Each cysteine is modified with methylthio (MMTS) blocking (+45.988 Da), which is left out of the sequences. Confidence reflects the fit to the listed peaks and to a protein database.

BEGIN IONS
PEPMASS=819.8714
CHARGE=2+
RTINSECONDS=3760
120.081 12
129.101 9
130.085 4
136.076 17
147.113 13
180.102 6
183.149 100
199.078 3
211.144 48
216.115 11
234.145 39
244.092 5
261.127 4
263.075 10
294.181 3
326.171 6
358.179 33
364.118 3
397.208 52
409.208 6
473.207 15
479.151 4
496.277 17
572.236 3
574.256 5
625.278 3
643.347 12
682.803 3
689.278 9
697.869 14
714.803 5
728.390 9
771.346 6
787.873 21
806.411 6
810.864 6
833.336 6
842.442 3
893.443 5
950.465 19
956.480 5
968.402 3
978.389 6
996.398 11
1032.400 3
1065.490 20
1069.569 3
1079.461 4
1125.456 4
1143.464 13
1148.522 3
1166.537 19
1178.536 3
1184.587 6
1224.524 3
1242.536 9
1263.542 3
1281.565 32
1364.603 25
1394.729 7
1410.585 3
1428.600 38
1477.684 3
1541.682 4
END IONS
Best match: PIM[+15.9949]DTDGSYFVYSK
ID confidence: almost certain
Competing matches: none
Monoisotopic mass: 1637.7283 Da
Precursor mass error: -0.0 ppm
Bonds covered: 13 of 13
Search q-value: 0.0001
Order not fixed by the main ion series: none
Ions assigned:
* 120.08 = imm. F
* 129.10 = y1-18
* 130.09 = y1-17
* 136.08 = imm. Y
* 147.11 = y1
* 183.15 = a2
* 211.14 = b2
* 234.15 = y2
* 261.13 = internal-IM[+15.9949]
* 294.18 = b3-64
* 358.18 = b3
* 364.12 = internal-M[+15.9949]DT
* 397.21 = y3
* 409.21 = b4-64
* 473.21 = b4
* 496.28 = y4
* 574.26 = b5
* 643.35 = y5
* 682.80 = y12-64^2
* 689.28 = b6
* 714.80 = y12^2
* 771.35 = y13^2
* 787.87 = p-64^2
* 806.41 = y6
* 810.86 = p-18^2
* 833.34 = b8
* 893.44 = y7
* 950.47 = y8
* 968.40 = a9
* 978.39 = b9-18
* 996.40 = b9
* 1065.49 = y9
* 1125.46 = b10-18
* 1143.46 = b10
* 1148.52 = y10-18
* 1166.54 = y10
* 1178.54 = b11-64
* 1224.52 = b11-18
* 1242.54 = b11
* 1281.57 = y11
* 1364.60 = y12-64
* 1410.59 = y12-18
* 1428.60 = y12
* 1477.68 = y13-64
* 1541.68 = y13

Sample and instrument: Digest: trypsin. For these measurements the instrument was LTQ Orbitrap Elite.